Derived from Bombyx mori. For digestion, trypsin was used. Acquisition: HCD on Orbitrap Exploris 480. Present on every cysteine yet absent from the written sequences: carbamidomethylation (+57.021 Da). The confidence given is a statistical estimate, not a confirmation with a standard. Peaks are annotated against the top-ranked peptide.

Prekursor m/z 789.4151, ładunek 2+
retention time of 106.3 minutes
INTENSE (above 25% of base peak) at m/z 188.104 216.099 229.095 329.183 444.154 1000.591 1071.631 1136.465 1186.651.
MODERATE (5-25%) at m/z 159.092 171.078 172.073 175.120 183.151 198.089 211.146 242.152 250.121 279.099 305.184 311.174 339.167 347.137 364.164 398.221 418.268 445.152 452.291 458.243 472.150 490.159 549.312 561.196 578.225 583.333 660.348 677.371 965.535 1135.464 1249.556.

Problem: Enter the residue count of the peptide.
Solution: 15 residues long.

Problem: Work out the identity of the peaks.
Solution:
- 305.184: y3 +GTK
- 418.268: y4 +L
- 549.312: y5 +M
- 677.371: y6 +Q
- 1000.591: y9 +PII
- 1071.631: y10 +A
- 1186.651: y11 +D
- 229.095: b3 +GGN
- 578.225: b6 +YDA
- 660.348: y6-NH3
- 490.159: b5-NH3
- 561.196: b6-NH3
- 452.291: int. PIIQ
- 583.333: int. PIIQM

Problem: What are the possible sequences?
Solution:
- GGNYDAPIIQMLGTK | 90%

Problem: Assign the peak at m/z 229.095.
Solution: mz=229.095; ion=b3; description=the first 3 residues (GGN), charge 1+

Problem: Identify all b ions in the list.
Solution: b3 and b6.